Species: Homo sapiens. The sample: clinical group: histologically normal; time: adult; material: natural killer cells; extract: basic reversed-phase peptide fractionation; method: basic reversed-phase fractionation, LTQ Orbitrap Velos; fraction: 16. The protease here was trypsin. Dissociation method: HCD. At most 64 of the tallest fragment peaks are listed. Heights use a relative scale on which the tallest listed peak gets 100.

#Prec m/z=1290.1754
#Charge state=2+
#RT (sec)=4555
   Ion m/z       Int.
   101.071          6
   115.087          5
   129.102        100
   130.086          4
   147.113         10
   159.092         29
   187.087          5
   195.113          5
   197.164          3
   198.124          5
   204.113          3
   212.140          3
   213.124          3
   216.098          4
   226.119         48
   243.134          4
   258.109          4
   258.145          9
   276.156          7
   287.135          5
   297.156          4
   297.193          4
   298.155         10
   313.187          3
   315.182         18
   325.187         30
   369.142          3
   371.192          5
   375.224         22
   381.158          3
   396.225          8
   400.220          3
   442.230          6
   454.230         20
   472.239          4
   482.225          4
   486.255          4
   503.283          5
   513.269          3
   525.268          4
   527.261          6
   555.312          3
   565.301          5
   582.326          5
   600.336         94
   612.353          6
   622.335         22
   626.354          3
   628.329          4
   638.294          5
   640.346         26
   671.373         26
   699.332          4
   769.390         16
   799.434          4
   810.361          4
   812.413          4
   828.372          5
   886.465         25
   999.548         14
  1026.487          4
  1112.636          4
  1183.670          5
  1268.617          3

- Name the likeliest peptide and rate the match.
  [Gln->pyro-Glu]-QTWKLEGEALEQAIISQAPQVEK (99%)

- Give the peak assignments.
  101.071 imm(Q); 129.102 y1-18; 130.086 y1-17; 147.113 y1; 159.092 imm(W); 198.124 int PQ-28; 216.098 int SQ; 226.119 int PQ; 243.134 int LE; 258.109 int EQ; 258.145 y2-18; 276.156 y2; 287.135 int SQA; 297.156 int QAP; 313.187 int QAI; 315.182 int WK; 325.187 int PQV; 371.192 int LEQ; 375.224 y3; 381.158 b3-18; 396.225 int APQV; 400.220 int ISQA; 442.230 int ALEQ; 454.230 int PQVE; 486.255 y4-17; 503.283 y4; 527.261 b4; 582.326 y5-18; 600.336 y5; 612.353 a5; 622.335 b5-18; 640.346 b5; 671.373 y6; 769.390 b6; 799.434 y7; 886.465 y8; 999.548 y9; 1026.487 b9; 1112.636 y10; 1183.670 y11; 1268.617 b11

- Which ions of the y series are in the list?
  y1, y2, y3, y4, y5, y6, y7, y8, y9, y10 and y11.

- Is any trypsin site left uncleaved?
  The missed-cleavage count is 1, with no cut after K4.

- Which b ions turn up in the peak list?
  b4, b5, b6, b9 and b11.

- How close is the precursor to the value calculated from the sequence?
  The m/z calculates to 1290.1712, so the error is +3.2 ppm.